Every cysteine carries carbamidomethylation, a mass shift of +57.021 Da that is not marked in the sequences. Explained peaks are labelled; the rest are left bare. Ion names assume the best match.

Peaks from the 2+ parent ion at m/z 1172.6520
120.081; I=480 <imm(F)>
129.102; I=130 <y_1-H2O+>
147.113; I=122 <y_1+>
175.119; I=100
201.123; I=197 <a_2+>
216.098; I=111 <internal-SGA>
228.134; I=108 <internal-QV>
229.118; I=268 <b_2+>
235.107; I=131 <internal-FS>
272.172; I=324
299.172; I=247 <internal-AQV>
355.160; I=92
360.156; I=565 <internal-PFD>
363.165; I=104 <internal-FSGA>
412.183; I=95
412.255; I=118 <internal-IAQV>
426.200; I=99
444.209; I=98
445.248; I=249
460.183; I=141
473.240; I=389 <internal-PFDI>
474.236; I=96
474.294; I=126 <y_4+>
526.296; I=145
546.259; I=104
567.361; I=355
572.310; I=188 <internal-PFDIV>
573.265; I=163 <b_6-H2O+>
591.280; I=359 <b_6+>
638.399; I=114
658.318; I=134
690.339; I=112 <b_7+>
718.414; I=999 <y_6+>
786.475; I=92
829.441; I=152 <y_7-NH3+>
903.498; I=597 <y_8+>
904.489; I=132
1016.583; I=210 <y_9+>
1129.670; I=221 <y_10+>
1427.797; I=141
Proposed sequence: DLFSGAVGGIAQVLIGQPFDIVK (confidence 90%)
Modifications: none
Monoisotopic mass: 2343.2838 Da
Bond coverage: 9 of 22
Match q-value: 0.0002
Organism: Neurospora crassa
Measured neutral mass: 2343.289 Da
Order not fixed by the main ion series: D1-L2, F3-A6, G8-V13, G16-Q17, P18-F19, D20-V22

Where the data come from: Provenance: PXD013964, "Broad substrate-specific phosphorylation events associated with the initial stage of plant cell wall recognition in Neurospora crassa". Organism of origin: Neurospora crassa. Recorded for this sample: strain: FGSC 2489; genotype: wild type; medium: Vogel's salts, pre-grown on 2% sucrose; treatment: D-galacturonic acid + L-rhamnose; dose: 1 mM each; time: 2 minute. Cleavage enzyme: trypsin. Analysis was carried out on Q Exactive.